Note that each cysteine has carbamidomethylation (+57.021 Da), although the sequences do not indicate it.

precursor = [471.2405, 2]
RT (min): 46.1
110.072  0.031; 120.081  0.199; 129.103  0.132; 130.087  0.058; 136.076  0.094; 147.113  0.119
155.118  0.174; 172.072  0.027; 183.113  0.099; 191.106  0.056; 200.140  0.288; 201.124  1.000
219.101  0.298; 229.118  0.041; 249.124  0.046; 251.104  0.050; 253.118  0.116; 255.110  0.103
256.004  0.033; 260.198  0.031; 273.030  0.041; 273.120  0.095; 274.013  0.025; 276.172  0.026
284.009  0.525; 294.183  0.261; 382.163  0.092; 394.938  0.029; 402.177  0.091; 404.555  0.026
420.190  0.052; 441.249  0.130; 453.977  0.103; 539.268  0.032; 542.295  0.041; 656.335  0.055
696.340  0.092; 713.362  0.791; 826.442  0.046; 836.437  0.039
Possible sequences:
1) N[Deamidated]IGNTFFK	99%
Molecular formula: C44H64N10O13
Error: +1.1 ppm
Intensity explained: 59%
Bonds covered: 7 of 7
From protein: Peptidyl-prolyl cis-trans isomerase D (PPID, Q08752)
Residues: 228-235
Protein's organism: Homo sapiens
Precursor neutral mass: 940.466 Da
Interpreted peaks: 120.081: Imm-F, 129.103: y1-H2O, 130.087: y1-NH3, 147.113: y1, 172.072: GN internal, 201.124: a2, 229.118: b2, 249.124: TF internal, 255.110: GNT-H2O internal, 273.120: GNT internal, 276.172: y2-H2O, 294.183: y2, 420.190: GNTF internal, 441.249: y3, 542.295: y4, 656.335: y5, 696.340: y6-NH3, 713.362: y6, 826.442: y7

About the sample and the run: Biological source: Homo sapiens. The protein sample was treated with trypsin for digestion. The experiment used HCD for fragmentation.